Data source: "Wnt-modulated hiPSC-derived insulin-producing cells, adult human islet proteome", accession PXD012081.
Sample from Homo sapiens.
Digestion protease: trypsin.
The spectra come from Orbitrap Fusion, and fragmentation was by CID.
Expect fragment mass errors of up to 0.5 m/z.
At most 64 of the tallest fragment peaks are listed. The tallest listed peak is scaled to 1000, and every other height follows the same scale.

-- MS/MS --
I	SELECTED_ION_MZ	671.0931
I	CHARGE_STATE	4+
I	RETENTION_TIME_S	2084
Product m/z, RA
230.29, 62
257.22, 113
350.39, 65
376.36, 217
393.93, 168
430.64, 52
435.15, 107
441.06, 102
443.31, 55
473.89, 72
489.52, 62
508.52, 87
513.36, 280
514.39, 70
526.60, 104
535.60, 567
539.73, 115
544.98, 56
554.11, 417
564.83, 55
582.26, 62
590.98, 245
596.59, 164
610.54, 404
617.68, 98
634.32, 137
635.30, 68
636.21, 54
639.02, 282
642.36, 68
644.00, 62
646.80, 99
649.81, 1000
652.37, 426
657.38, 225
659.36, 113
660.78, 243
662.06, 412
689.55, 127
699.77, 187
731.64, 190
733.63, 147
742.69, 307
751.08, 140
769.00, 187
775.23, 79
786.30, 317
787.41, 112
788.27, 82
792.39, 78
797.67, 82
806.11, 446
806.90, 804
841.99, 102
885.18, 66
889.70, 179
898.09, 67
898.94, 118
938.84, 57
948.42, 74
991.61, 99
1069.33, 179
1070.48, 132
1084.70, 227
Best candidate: (tmt)-RAGSSGNSC(cam)ITYQPSVSGEHK(tmt) selected as M+1
Match probability: 80%
Next best: (tmt)-RAGSSGNSC(cam)ITYQ(deam)PSVSGEHK(tmt) (prob. 5%)
Protein: Phosphatidylinositol 4-phosphate 5-kinase type-1 alpha (PIP5K1A, Q99755) | Organism: Homo sapiens | Observed mass: 2680.343 Da (M+1 peak)
Peak assignments (first sequence): 535.60 = y8++ | 806.11 = b13++ | 554.11 = b9++ | 610.54 = b10++ | 786.30 = y5 | 742.69 = b12++ | 513.36 = y2 | 660.78 = b11++ | 1084.70 = b19++ | 376.36 = y1 | 731.64 = y11++ | 889.70 = b15-H2O++ | 393.93 = y5++ | 257.22 = y2++ | 787.41 = y5 isotope | 991.61 = b17++ | 473.89 = b8++ | 642.36 = y3 | 350.39 = y4++ | 443.31 = y6++